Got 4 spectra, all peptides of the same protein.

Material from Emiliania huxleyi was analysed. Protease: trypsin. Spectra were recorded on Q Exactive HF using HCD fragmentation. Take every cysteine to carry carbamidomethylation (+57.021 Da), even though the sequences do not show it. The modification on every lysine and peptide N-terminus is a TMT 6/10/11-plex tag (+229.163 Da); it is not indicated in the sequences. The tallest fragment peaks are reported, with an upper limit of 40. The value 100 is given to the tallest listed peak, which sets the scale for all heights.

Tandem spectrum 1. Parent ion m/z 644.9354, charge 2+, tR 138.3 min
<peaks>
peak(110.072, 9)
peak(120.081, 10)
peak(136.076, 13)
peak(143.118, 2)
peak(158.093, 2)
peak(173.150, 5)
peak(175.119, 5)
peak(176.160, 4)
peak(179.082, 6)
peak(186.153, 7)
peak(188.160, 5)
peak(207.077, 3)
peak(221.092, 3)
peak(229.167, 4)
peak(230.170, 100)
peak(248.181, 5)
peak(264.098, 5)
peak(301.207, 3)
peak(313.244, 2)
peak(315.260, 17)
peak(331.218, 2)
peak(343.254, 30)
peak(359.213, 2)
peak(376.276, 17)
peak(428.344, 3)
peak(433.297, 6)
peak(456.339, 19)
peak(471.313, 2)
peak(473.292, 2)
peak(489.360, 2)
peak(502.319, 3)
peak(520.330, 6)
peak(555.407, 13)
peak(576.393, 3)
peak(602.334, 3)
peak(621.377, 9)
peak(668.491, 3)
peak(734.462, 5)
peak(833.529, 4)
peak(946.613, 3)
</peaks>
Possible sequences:
1) IIVITSGK (confidence 99%)
Labelled peaks: whole tag = 230.170 | a_1+ = 315.260 | b_1+ = 343.254 | y_1+ = 376.276 | a_2+ = 428.344 | y_2+ = 433.297 | b_2+ = 456.339 | y_3-H2O+ = 502.319 | y_3+ = 520.330 | b_3+ = 555.407 | y_4+ = 621.377 | b_4+ = 668.491 | y_5+ = 734.462 | y_6+ = 833.529 | y_7+ = 946.613

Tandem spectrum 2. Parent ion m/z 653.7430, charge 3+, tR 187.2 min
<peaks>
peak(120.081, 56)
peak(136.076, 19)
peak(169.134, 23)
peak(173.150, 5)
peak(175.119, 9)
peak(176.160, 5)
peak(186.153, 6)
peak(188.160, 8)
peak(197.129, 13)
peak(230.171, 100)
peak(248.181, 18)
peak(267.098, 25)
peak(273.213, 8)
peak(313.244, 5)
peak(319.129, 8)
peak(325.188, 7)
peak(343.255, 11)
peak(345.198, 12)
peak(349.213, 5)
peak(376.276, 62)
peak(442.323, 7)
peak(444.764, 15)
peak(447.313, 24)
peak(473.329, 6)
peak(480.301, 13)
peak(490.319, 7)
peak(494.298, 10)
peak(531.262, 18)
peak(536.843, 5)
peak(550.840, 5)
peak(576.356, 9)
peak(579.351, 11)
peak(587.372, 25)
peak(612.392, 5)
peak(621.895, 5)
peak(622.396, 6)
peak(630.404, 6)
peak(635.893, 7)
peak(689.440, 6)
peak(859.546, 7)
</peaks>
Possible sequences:
1) DADKVIGLLEAK (confidence 99%)
Labelled peaks: whole tag = 230.171 | b_1+ = 345.198 | y_1+ = 376.276 | b_4++ = 444.764 | y_2+ = 447.313 | b_5++ = 494.298 | b_3+ = 531.262 | b_6++ = 550.840 | y_3+ = 576.356 | b_7++ = 579.351 | b_8++ = 635.893 | y_4+ = 689.440 | y_6+ = 859.546

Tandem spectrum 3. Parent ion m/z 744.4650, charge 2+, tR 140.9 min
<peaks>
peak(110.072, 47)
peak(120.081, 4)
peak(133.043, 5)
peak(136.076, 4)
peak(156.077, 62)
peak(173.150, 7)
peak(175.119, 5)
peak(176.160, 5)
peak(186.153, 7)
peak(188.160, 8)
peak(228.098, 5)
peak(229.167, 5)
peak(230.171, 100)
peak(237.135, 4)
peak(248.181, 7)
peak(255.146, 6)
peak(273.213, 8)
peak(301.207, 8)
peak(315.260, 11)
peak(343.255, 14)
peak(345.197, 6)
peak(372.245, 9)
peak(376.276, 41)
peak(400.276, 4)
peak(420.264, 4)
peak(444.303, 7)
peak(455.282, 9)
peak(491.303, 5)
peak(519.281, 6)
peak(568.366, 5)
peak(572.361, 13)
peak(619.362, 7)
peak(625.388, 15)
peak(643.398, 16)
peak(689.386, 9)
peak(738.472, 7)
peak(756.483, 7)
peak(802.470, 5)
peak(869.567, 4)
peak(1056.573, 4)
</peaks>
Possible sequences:
1) LTQALIQDK (confidence 99%)
Labelled peaks: whole tag = 230.171 | a_1+ = 315.260 | b_1+ = 343.255 | y_1+ = 376.276 | b_2+ = 444.303 | y_2+ = 491.303 | b_3+ = 572.361 | y_3+ = 619.362 | b_4-H2O+ = 625.388 | b_4+ = 643.398 | b_5-H2O+ = 738.472 | b_5+ = 756.483 | b_6+ = 869.567

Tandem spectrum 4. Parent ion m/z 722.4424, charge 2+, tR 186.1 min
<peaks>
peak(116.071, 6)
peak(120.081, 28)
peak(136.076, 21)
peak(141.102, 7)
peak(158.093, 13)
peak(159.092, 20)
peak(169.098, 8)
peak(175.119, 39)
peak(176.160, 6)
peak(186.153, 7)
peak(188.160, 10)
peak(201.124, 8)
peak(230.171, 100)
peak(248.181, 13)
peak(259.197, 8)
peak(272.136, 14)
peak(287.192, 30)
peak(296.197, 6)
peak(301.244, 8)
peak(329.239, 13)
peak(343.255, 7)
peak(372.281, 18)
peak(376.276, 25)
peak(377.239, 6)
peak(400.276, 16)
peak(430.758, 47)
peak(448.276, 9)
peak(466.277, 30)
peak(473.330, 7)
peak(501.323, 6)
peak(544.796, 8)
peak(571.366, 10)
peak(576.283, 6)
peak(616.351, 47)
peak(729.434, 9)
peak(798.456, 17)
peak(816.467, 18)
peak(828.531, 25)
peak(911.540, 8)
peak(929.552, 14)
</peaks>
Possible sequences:
1) GITDISLIINR (confidence 99%)
Labelled peaks: y_1-NH3+ = 158.093 | y_1+ = 175.119 | int IS = 201.124 | whole tag = 230.171 | a_1+ = 259.197 | y_2-NH3+ = 272.136 | b_1+ = 287.192 | a_2+ = 372.281 | b_2+ = 400.276 | a_3+ = 473.330 | b_3+ = 501.323 | b_4+ = 616.351 | b_5+ = 729.434 | b_6-H2O+ = 798.456 | b_6+ = 816.467 | y_7+ = 828.531 | b_7-H2O+ = 911.540 | b_7+ = 929.552

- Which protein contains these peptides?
  Putative septum site-determining protein MinD (minD, Q4G386).

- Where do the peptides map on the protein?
  IIVITSGK (4-11), LTQALIQDK (70-78), DADKVIGLLEAK (151-162), GITDISLIINR (163-173).

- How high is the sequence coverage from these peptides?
  40 of 272 residues (15%).